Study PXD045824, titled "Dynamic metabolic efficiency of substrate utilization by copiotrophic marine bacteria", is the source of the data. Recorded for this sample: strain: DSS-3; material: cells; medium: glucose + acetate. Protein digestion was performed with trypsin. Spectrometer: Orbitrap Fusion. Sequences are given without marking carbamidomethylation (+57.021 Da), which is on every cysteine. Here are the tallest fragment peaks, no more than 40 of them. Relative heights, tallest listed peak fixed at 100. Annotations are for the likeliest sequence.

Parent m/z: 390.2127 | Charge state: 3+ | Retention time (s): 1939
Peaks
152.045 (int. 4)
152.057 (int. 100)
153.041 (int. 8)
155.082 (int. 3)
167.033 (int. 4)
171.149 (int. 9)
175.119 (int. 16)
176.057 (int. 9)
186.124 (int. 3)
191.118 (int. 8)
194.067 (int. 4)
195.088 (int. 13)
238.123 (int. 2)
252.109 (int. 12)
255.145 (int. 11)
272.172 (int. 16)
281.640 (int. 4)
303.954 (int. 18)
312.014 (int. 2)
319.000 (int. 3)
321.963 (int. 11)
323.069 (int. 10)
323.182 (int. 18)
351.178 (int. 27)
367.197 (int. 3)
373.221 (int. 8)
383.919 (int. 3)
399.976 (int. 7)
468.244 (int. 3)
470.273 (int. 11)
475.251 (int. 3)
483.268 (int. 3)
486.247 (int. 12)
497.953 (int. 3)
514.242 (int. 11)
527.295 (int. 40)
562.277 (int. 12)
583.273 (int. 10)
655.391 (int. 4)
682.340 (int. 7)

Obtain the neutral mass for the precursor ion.
By the relation M = (m/z − 1.00728) × 3, M is 1167.616 Da.

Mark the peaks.
- y1, 175.12
- b2, 195.09
- b3, 252.11
- y2-NH3, 255.15
- y2, 272.17
- a4, 323.18
- b4, 351.18
- y3, 373.22
- y4, 470.27
- a5, 486.25
- b5, 514.24
- y5, 527.30
- y6, 655.39

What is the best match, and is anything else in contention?
HGGVYKGPTPR (99%)

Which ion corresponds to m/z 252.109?
The ion observed at m/z 252.109 is b3. It represents the first 3 residues (HGG), charge 1+.